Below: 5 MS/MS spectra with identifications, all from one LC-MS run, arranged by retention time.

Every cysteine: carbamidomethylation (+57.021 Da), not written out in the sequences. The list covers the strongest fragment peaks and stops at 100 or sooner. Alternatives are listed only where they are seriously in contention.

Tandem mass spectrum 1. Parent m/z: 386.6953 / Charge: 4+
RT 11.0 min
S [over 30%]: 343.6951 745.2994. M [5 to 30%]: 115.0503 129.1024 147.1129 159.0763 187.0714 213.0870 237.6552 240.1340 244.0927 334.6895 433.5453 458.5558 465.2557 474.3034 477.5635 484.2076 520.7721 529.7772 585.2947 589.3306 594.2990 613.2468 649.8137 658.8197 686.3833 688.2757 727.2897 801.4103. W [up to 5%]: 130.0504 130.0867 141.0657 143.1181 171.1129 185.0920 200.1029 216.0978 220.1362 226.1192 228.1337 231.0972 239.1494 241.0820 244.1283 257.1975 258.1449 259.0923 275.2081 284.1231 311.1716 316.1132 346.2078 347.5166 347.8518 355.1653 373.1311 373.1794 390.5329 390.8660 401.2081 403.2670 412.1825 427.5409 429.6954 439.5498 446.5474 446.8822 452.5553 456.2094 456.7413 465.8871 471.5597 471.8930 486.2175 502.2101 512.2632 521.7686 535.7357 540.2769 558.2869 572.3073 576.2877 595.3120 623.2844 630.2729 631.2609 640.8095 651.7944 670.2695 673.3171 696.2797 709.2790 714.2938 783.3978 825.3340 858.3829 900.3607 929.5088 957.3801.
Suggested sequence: LGGEEEKDPDAQKK
Chance of being right: 0.99
Other possibilities: -
Peak annotations: 115.0503 int(GG) | 129.1024 y1-H2O | 130.0867 y1-NH3 | 143.1181 a2 | 147.1129 y1 | 159.0763 int(GE-CO) | 171.1129 b2 | 185.0920 int(DP-CO) | 187.0714 int(GE) | 200.1029 int(AQ) | 213.0870 int(DP) | 228.1337 b3 | 231.0972 int(EE-CO) | 237.6552 y4^2+ | 240.1340 int(EK-H2O) | 241.0820 int(EE-H2O) | 244.0927 int(GGE) | 244.1283 int(KD) | 257.1975 y2-H2O | 258.1449 int(EK) | 259.0923 int(EE) | 275.2081 y2 | 284.1231 int(PDA) | 316.1132 int(GEE) | 334.6895 y6-H2O^2+ | 343.6951 y6^2+ | 401.2081 y7^2+ | 403.2670 y3 | 412.1825 int(PDAQ) | 429.6954 b8^2+ | 439.5498 y11^3+ | 456.2094 int(KDPD) | 456.7413 y8-NH3^2+ | 458.5558 y12^3+ | 465.2557 y8^2+ | 474.3034 y4 | 477.5635 y13^3+ | 486.2175 b5 | 520.7721 y9-H2O^2+ | 529.7772 y9^2+ | 535.7357 b10^2+ | 540.2769 int(PDAQK) | 572.3073 y5-NH3 | 585.2947 y10-H2O^2+ | 589.3306 y5 | 594.2990 y10^2+ | 649.8137 y11-H2O^2+ | 658.8197 y11^2+ | 686.3833 y6 | 783.3978 y7-H2O | 801.4103 y7 | 858.3829 b8 | 929.5088 y8

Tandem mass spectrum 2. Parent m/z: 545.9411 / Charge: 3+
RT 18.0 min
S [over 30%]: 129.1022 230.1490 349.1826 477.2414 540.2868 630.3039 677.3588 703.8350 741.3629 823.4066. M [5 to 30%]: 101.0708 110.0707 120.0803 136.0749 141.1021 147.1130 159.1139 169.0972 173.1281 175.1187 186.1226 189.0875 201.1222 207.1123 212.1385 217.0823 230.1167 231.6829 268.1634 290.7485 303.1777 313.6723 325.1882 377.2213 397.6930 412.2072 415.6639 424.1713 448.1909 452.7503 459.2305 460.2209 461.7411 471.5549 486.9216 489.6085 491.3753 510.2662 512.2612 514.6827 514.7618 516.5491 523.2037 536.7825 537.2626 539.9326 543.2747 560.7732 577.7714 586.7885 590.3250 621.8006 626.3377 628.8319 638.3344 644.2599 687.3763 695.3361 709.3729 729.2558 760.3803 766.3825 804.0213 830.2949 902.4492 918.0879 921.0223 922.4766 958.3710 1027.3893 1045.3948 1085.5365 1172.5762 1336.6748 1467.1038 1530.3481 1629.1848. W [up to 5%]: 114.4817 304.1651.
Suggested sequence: TKFSSGSSIDSHVQR
Chance of being right: 0.99
Other possibilities: -
Peak annotations: 101.0708 imm Q | 110.0707 imm H | 120.0803 imm F | 175.1187 y1 | 212.1385 b2-H2O | 230.1490 b2 | 303.1777 y2 | 313.6723 y5^2+ | 377.2213 b3 | 512.2612 y14^3+ | 514.7618 y9^2+ | 539.9326 parent-H2O^3+ | 543.2747 y10^2+ | 577.7714 y11-H2O^2+ | 586.7885 y11^2+ | 621.8006 y12-NH3^2+ | 626.3377 y5 | 630.3039 y12^2+ | 695.3361 b7 | 703.8350 y13^2+ | 741.3629 y6 | 1085.5365 y10 | 1172.5762 y11

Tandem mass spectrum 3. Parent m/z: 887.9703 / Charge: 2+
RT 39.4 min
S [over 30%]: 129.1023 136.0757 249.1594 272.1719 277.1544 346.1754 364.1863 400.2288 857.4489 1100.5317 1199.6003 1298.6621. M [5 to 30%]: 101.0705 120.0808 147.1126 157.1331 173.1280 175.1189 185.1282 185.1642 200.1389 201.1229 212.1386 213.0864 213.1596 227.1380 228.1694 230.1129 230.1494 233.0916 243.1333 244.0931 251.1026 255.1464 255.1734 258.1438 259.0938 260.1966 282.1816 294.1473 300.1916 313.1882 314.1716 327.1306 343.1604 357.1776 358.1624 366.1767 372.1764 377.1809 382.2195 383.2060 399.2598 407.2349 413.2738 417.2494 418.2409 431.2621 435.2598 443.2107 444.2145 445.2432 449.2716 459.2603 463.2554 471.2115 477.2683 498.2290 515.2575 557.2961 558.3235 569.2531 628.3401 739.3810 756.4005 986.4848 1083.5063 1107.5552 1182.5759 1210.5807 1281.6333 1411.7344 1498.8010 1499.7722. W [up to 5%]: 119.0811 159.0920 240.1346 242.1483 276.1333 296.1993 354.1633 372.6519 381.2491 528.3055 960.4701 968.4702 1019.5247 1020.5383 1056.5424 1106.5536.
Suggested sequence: IYSLVVNETQLDQPR
Chance of being right: 0.99
Other possibilities: -
Peak annotations: 101.0705 imm Q | 136.0757 imm Y | 173.1280 int(SL-CO) | 175.1189 y1 | 185.1642 int(LV-CO) | 201.1229 int(SL) | 213.1596 int(LV) | 230.1129 int(TQ) | 233.0916 int(YS-H2O) | 242.1483 int(QL) | 244.0931 int(NE) | 249.1594 a2 | 251.1026 int(YS) | 255.1464 y2-NH3 | 272.1719 y2 | 277.1544 b2 | 282.1816 int(SLV-H2O) | 300.1916 int(SLV) | 313.1882 int(VVN) | 343.1604 int(VNE) | 346.1754 b3-H2O | 357.1776 int(QLD) | 364.1863 b3 | 382.2195 y3-H2O | 383.2060 y3-NH3 | 399.2598 int(SLVV) | 400.2288 y3 | 459.2603 b4-H2O | 463.2554 int(YSLV) | 477.2683 b4 | 498.2290 y4-NH3 | 515.2575 y4 | 558.3235 b5-H2O | 628.3401 y5 | 739.3810 y6-NH3 | 756.4005 y6 | 857.4489 y7 | 968.4702 y8-H2O | 986.4848 y8 | 1083.5063 y9-NH3 | 1100.5317 y9 | 1182.5759 y10-NH3 | 1199.6003 y10 | 1281.6333 y11-NH3 | 1298.6621 y11 | 1498.8010 y13

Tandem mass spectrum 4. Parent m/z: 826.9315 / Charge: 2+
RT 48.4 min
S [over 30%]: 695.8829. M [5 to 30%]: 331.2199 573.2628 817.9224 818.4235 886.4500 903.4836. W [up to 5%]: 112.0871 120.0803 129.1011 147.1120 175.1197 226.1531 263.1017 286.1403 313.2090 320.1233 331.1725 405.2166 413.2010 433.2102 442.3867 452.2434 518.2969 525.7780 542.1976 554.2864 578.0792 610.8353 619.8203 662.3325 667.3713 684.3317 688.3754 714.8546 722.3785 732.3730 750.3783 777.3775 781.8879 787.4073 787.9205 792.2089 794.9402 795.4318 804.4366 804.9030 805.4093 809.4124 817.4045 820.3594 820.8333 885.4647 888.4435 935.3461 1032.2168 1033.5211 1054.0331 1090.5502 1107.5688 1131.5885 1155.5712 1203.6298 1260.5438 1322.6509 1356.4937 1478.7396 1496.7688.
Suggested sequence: FDGLLGFPGGFVDRR
Chance of being right: 0.99
Other possibilities: -
Peak annotations: 112.0871 imm R-NH3 | 120.0803 imm F | 175.1197 y1 | 263.1017 b2 | 286.1403 int(DGL) | 313.2090 y2-H2O | 320.1233 b3 | 331.2199 y2 | 433.2102 b4 | 452.2434 y8^2+ | 525.7780 y9^2+ | 554.2864 y10^2+ | 573.2628 int(PGGFVD) | 610.8353 y11^2+ | 667.3713 y12^2+ | 695.8829 y13^2+ | 732.3730 b7-H2O | 750.3783 b7 | 817.9224 parent-H2O^2+ | 818.4235 parent-NH3^2+ | 885.4647 y8-H2O | 886.4500 b9-H2O | 903.4836 y8 | 1033.5211 y9-NH3 | 1090.5502 b11-H2O | 1107.5688 y10 | 1203.6298 y11-NH3 | 1322.6509 b13 | 1478.7396 b14

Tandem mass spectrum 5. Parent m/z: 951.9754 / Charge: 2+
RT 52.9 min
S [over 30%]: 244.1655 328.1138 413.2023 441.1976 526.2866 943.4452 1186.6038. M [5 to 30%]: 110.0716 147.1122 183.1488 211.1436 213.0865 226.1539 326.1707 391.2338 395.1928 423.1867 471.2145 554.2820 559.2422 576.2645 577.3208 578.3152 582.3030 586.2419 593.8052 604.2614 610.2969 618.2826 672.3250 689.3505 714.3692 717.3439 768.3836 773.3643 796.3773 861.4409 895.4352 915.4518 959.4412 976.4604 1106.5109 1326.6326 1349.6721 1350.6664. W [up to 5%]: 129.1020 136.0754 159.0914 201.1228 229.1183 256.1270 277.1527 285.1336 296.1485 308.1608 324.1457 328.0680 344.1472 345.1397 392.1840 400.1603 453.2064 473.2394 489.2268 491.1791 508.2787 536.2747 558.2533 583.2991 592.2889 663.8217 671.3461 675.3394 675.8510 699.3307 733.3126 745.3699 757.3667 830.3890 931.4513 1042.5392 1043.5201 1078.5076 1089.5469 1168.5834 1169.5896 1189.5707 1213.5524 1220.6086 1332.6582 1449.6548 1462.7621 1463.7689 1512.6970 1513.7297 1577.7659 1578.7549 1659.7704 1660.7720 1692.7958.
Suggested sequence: LPDDIYPIDFHWFPK
Chance of being right: 0.99
Other possibilities: -
Peak annotations: 110.0716 imm H | 129.1020 y1-H2O | 136.0754 imm Y | 147.1122 y1 | 159.0914 imm W | 183.1488 a2 | 201.1228 int(DI-CO) | 211.1436 b2 | 213.0865 int(PD) | 226.1539 y2-H2O | 229.1183 int(DI) | 244.1655 y2 | 277.1527 int(IY) | 285.1336 int(FH) | 296.1485 int(HW-CO) | 308.1608 b3-H2O | 324.1457 int(HW) | 326.1707 b3 | 328.1138 int(PDD) | 344.1472 int(DDI) | 391.2338 y3 | 392.1840 int(DIY) | 400.1603 int(DFH) | 413.2023 a4 | 423.1867 b4-H2O | 441.1976 b4 | 471.2145 int(FHW) | 473.2394 int(PIDF) | 526.2866 a5 | 536.2747 b5-H2O | 554.2820 b5 | 577.3208 y4 | 586.2419 int(DFHW) | 593.8052 y9^2+ | 604.2614 int(PDDIY) | 610.2969 int(PIDFH) | 618.2826 int(FHWF) | 663.8217 b11^2+ | 675.3394 y10^2+ | 689.3505 a6 | 699.3307 b6-H2O | 714.3692 y5 | 717.3439 b6 | 796.3773 b7-H2O | 830.3890 b13^2+ | 861.4409 y6 | 895.4352 y14^2+ | 943.4452 parent-NH3^2+ | 959.4412 y7-NH3 | 976.4604 y7 | 1089.5469 y8 | 1168.5834 y9-H2O | 1169.5896 y9-NH3 | 1186.6038 y9 | 1189.5707 b10 | 1326.6326 b11 | 1332.6582 y10-NH3 | 1349.6721 y10 | 1350.6664 y10 isotope | 1462.7621 y11 | 1463.7689 y11 isotope | 1512.6970 b12 | 1577.7659 y12 | 1659.7704 b13 | 1660.7720 b13 isotope | 1692.7958 y13

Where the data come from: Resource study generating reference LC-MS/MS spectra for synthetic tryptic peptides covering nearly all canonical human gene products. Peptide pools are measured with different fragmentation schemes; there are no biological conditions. Tandem mass spectra were obtained by HCD. Sample: chemically synthesised peptides.